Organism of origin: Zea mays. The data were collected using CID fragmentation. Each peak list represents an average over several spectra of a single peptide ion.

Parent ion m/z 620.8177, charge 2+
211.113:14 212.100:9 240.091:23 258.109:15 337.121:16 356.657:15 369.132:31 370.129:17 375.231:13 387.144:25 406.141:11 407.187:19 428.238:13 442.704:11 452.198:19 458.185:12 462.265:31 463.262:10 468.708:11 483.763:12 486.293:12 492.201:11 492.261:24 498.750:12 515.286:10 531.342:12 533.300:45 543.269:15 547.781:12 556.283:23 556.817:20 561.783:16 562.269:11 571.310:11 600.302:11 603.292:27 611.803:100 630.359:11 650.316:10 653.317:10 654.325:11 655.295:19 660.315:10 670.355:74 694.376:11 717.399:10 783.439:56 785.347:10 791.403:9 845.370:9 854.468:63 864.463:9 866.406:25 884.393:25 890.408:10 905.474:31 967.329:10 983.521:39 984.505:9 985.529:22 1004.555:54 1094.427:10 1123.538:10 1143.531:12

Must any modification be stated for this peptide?
None.

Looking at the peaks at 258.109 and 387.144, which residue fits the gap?
They sit 129.035 apart, and that matches glutamate (E) (residue mass 129.043).

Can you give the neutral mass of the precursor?
1239.621 Da [(m/z − 1.00728) × 2].

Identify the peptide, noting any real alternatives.
1. EQEALHASSLR - confident, 99%

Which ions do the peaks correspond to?
240.09 [b(2)-H2O], 258.11 [b(2)], 369.13 [b(3)-H2O], 370.13 [b(3)-NH3], 375.23 [y(3)], 387.14 [b(3)], 458.19 [b(4)], 462.27 [y(4)], 463.26 [y(4) isotope], 468.71 [b(9)-NH3++], 492.26 [y(9)++], 515.29 [y(5)-H2O], 533.30 [y(5)], 547.78 [y(10)-NH3++], 556.28 [y(10)++], 611.80 [prec-H2O++], 653.32 [y(6)-NH3], 670.36 [y(6)], 783.44 [y(7)], 854.47 [y(8)], 866.41 [b(8)], 983.52 [y(9)]

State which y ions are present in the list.
y3, y4, y5, y6, y7, y8, y9 and y10.

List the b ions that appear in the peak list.
b2, b3, b4 and b8.

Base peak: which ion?
At m/z 611.803 the ion is prec-H2O++, which denotes the whole peptide after loss of water.